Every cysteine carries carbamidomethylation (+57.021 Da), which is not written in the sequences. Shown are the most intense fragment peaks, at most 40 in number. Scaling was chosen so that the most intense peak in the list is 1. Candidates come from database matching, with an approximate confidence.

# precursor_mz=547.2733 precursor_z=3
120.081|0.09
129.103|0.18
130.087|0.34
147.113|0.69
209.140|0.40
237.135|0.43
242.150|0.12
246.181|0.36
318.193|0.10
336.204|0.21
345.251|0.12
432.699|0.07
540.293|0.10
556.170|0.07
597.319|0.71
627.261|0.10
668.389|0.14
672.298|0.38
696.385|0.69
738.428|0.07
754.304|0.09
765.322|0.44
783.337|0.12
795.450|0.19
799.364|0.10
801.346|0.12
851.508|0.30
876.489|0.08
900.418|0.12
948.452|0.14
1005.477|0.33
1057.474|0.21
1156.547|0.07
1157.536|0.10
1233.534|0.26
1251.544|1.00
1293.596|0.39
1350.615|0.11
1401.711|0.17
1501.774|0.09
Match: HVVFGTVVEGMDVVK plus an aluminium ion in place of three protons (+23.958 Da), site not determined
Estimated probability: 90%
Runners-up: none
Interpreted peaks:
immonium F 120.081
y1-18 129.103
y1-17 130.087
y1 147.113
a2 209.140
b2 237.135
y2 246.181
b3-18 318.193
b3 336.204
y3 345.251
b5 540.293
y6 672.298
y7-18 783.337
y7 801.346
y8 900.418
y11 1157.536

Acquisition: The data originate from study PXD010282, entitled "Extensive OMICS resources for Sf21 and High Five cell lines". The study's record names Spodoptera frugiperda and Trichoplusia ni. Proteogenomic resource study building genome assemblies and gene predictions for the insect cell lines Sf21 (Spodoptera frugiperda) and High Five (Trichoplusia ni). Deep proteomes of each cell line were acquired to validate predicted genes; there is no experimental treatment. Recorded for this sample: strain: High Five; material: cells; extract: tryptic peptides, high pH reversed-phase prefractionated; method: MaxQuant Andromeda peak list, HCD FTMS. Protease used: trypsin. Note that fragments of known charge are reported as if singly charged.